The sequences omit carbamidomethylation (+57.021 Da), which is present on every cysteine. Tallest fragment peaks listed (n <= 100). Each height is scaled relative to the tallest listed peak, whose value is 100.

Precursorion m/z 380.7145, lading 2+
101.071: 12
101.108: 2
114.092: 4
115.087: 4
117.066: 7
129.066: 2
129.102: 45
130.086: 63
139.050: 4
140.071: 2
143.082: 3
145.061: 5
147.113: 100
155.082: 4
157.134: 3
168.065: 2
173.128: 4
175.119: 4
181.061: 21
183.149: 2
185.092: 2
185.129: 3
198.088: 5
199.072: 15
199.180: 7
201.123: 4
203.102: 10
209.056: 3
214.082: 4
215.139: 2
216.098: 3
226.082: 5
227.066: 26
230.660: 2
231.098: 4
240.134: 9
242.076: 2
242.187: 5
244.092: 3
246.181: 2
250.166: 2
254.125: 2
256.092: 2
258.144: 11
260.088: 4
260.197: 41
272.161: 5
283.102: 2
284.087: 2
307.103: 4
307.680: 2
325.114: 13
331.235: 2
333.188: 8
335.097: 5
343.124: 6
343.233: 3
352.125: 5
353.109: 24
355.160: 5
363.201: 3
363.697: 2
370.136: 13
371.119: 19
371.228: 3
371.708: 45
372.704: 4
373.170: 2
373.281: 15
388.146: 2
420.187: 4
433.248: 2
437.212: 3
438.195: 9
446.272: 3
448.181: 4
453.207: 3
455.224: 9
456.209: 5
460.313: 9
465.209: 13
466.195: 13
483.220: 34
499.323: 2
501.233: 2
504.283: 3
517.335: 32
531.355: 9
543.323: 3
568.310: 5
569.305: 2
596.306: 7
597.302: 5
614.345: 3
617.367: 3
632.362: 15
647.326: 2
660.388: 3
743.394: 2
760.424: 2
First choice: QDGSLIK 99%
Mods: none
Precursor mass error: +2.3 ppm
Share of listed intensity explained: 65%
Backbone bonds with an ion: 6 of 6
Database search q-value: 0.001
Taxon: Burkholderia thailandensis
Measured neutral mass: 759.414 Da
Identified fragments:
a1 101.07
imm(K) 101.11
internal GS-CO 117.07
y1-H2O 129.10
y1-NH3 130.09
internal GS 145.06
y1 147.11
internal SL-CO 173.13
internal SL 201.12
a2 216.10
b2-H2O 226.08
b2-NH3 227.07
y4²⁺ 230.66
internal GSL-H2O 240.13
internal DGS-H2O 242.08
y2-H2O 242.19
b2 244.09
y5-H2O²⁺ 250.17
internal GSL 258.14
internal DGS 260.09
y2 260.20
b3-H2O 283.10
b3-NH3 284.09
y6-H2O²⁺ 307.68
b4-H2O 370.14
b4-NH3 371.12
internal GSLI 371.23
parent-H2O²⁺ 371.71
internal DGSL 373.17
y3 373.28
b4 388.15
y4 460.31
b5-H2O 483.22
y5-H2O 499.32
b5 501.23
y5 517.34
b6-H2O 596.31
y6-H2O 614.35
y6 632.36
parent 760.42

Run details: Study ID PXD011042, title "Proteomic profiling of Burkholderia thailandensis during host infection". The study's record names Homo sapiens and Burkholderia thailandensis. The sample: extract: total lysate (input); fraction: gel band 10. Proteins were cut into peptides with trypsin. The mass spectrometer was Q Exactive.